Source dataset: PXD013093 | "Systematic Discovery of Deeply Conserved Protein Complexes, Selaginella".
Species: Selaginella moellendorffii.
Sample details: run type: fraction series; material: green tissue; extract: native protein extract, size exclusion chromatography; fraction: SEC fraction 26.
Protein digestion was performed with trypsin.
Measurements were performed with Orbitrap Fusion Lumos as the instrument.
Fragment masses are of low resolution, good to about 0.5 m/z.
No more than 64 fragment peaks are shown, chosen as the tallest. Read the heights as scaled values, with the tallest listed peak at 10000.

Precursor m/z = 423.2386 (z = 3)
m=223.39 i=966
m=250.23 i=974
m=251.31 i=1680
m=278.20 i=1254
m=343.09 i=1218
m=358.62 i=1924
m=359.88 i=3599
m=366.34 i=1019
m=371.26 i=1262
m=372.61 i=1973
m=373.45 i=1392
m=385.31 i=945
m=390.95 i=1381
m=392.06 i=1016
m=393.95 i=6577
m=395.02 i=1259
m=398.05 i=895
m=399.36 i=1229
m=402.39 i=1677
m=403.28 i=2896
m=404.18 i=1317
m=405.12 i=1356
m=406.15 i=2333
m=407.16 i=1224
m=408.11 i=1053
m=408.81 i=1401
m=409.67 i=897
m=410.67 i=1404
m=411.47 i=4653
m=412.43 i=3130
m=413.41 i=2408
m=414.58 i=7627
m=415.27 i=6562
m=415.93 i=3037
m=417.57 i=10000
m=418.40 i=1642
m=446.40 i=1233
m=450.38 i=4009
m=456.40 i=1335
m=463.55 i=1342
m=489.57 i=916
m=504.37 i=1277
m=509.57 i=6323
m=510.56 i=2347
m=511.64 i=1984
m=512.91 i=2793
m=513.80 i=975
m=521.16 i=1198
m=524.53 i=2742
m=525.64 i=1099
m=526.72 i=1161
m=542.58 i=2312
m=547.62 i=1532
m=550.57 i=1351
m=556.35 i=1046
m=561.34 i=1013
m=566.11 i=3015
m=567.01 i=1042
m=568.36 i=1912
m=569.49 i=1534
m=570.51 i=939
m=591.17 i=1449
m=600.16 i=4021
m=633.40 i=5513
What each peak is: 411.47 -> y3, 524.53 -> y4, 359.88 -> y6^2, 509.57 -> y9^2, 566.11 -> y10^2, 251.31 -> b2, 550.57 -> b5, 547.62 -> b10^2, 417.57 -> precursor-18^3, 525.64 -> y4+i
Plausible peptides:
- HLAVEGHLVHR, probability 80%
Observed mass: 1266.694 Da